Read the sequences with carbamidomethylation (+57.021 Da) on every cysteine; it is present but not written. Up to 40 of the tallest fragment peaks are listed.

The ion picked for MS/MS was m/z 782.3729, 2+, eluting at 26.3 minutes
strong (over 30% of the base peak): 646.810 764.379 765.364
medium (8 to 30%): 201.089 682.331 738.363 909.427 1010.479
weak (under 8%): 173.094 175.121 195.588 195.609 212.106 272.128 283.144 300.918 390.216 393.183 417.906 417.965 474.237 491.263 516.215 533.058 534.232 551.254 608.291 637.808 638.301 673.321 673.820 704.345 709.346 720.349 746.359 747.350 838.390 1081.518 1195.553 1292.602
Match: AEAPNATAETSEASSK, confident, 99%
Molecular formula: C62H102N18O29
Calculated mass: 1562.7060 Da
Precursor error: +16.1 ppm
Matched intensity: 35%
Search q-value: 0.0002
Protein's organism: Carnobacterium maltaromaticum
Order not shown by the fragments: A1-E2, S11-K16
Ion assignments:
- a2, 173.09
- b2, 201.09
- b3, 272.13
- APN internal, 283.14
- y6, 608.29
- y13-H2O^2+, 637.81
- y13-NH3^2+, 638.30
- y13^2+, 646.81
- y14-H2O^2+, 673.32
- y14-NH3^2+, 673.82
- y14^2+, 682.33
- y7, 709.35
- y8, 838.39
- y9, 909.43
- y10, 1010.48
- y11, 1081.52
- y12, 1195.55
- y13, 1292.60

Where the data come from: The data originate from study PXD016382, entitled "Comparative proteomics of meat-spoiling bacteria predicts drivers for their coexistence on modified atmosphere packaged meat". Proteins were subjected to digestion with trypsin. How were the spectra acquired? On Q Exactive HF-X, using HCD.